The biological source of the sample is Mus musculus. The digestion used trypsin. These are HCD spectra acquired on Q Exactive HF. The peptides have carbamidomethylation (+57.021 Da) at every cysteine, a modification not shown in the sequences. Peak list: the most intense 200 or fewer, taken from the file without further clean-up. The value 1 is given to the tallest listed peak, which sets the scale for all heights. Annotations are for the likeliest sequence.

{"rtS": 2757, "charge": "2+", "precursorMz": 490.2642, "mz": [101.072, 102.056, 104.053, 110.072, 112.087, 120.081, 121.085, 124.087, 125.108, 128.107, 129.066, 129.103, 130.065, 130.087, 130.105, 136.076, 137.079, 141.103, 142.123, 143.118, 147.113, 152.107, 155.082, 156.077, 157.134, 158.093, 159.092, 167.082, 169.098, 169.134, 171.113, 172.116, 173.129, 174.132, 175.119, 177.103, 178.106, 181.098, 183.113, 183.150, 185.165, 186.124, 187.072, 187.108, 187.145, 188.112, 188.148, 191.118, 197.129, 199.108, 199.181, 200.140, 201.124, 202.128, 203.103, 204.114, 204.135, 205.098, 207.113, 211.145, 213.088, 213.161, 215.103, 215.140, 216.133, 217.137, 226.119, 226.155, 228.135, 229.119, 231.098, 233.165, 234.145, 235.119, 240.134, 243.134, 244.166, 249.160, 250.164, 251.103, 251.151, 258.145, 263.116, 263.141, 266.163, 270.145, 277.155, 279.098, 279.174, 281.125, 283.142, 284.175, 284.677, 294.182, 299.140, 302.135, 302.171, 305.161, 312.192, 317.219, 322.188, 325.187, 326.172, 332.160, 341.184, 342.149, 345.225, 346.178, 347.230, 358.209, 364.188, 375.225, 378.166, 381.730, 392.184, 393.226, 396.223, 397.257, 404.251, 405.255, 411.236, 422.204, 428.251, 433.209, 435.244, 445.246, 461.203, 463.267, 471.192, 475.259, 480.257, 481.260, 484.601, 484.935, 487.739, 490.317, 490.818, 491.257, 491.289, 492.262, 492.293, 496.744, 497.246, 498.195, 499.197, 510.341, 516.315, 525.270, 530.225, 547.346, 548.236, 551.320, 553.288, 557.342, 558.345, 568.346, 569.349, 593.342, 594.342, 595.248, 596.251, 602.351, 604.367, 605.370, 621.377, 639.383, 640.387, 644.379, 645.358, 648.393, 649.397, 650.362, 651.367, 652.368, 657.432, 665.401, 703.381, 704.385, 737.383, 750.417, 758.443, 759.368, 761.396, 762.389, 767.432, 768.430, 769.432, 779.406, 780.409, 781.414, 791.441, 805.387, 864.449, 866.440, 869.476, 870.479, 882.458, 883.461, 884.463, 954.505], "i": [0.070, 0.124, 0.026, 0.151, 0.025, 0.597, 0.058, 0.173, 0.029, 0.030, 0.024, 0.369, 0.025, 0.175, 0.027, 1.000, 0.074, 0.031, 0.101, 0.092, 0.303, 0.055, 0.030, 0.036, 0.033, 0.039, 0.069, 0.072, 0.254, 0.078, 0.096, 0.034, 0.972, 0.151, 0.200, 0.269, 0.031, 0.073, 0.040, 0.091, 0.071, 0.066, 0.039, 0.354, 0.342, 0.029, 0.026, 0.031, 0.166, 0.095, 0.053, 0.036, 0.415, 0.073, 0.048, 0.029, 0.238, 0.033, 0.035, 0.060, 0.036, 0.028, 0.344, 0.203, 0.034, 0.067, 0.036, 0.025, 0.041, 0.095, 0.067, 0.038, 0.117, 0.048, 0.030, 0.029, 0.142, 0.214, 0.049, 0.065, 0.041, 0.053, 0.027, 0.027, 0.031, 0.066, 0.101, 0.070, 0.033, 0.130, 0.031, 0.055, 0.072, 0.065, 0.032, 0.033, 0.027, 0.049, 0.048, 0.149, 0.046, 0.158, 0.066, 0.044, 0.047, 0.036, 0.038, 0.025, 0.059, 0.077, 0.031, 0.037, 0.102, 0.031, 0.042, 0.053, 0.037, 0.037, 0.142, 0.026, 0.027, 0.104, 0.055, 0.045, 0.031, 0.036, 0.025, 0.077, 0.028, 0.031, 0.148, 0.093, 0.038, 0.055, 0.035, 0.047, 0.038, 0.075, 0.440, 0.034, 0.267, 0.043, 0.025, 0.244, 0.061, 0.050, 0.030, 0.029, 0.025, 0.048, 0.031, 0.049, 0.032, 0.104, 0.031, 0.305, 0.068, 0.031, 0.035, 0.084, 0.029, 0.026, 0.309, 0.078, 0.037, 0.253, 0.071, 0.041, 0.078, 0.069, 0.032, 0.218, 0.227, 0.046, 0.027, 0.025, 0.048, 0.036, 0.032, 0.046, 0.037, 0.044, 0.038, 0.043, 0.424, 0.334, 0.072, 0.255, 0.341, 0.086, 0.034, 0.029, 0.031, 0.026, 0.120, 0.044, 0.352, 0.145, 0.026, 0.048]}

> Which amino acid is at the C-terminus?
Arginine (R)

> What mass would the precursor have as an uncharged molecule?
With 1.00728 as the proton mass, (m/z − 1.00728) × 2 = 978.514 Da.

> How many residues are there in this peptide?
9 residues.

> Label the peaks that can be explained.
mz,ion
175.119,y1 +R
322.188,y2 +F
393.226,y3 +A
480.257,y4 +S
593.342,y5 +L
650.362,y6 +G
779.406,y7 +E
201.124,b2 +SL
158.093,y1-NH3
305.161,y2-NH3
761.396,y7-H2O
183.113,b2-H2O
173.129,a2
302.171,a3
240.134,int(GLS-H2O)
258.145,int(GLS)
102.056,imm(E)
112.087,imm(R-NH3)
120.081,imm(F)
121.085,imm(F) isotope
174.132,a2 isotope
202.128,b2 isotope
481.260,y4 isotope

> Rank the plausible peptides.
SLEGLSAFR, 99%

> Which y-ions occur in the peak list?
y1, y2, y3, y4, y5, y6 and y7.

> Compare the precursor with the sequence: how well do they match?
The m/z should be 490.2640 in theory, so the error is +0.4 ppm.